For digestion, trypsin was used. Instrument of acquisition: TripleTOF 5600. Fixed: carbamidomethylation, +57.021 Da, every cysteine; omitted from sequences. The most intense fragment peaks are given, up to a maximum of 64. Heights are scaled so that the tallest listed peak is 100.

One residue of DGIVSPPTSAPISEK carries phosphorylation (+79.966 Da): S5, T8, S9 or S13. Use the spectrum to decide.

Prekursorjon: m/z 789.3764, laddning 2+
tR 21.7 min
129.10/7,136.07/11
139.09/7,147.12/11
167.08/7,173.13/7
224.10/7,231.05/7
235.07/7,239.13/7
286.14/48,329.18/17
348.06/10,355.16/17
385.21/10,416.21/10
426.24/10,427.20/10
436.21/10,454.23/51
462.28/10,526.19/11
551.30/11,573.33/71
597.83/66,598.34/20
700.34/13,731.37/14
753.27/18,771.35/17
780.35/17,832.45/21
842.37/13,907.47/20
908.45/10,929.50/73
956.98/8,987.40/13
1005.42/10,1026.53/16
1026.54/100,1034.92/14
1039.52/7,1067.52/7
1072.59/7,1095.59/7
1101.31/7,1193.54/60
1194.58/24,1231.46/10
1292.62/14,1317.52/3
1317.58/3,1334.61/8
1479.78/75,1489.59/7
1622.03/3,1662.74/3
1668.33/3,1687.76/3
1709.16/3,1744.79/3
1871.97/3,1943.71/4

Agreement with y8 at 832.45, y9 at 929.50 and y10 at 1026.54 is found for S5 but not for T8. For y8 at 832.45, y9 at 929.50 and y10 at 1026.54, S5 gives a match and placement on S9 gives none. y5 at 573.33, y9 at 929.50 and y10 at 1026.54 can be explained by S5 but not by S13. DGIVS[Phospho]PPTSAPISEK, modified at S5.

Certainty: secure
Explained peaks: 147.12: y1; 573.33: y5; 832.45: y8; 929.50: y9; 1026.54: y10; 1193.54: y11; 1292.62: y12; 286.14: b3; 385.21: b4; 1005.42: b10; 1095.59: y11-H3PO4; 597.83: y12-H3PO4 2+; 454.23: b5-H3PO4; 987.40: b10-H2O